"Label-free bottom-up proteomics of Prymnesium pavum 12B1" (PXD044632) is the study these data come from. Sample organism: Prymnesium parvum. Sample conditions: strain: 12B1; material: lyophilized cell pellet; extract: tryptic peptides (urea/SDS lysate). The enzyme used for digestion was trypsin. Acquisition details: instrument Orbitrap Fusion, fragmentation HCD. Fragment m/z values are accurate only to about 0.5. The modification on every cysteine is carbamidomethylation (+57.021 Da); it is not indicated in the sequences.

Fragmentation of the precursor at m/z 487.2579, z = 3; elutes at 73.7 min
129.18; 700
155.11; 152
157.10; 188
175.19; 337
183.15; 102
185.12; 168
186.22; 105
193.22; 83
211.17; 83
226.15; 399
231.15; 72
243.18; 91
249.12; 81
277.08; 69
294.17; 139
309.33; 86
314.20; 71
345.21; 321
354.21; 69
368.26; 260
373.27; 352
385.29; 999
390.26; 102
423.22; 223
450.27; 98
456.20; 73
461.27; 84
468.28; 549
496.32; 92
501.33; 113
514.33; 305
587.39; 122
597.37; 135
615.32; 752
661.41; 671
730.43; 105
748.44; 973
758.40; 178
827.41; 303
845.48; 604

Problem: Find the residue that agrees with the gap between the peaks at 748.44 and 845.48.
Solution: It works out to 97.04, which fits proline (P) (residue mass 97.05).

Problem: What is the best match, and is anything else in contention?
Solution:
1. GGKPGAFPSFEPIR (confidence 99%)

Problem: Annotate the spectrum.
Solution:
385.29: y3
748.44: y6
615.32: b7
661.41: y5
845.48: y7
468.28: b6
226.15: b3-NH3
175.19: y1
514.33: y4
368.26: y3-NH3
423.22: y7²⁺
157.10: y1-H2O
597.37: b7-H2O
730.43: y6-H2O
450.27: b6-H2O
496.32: y4-H2O
243.18: b3
193.22: y3²⁺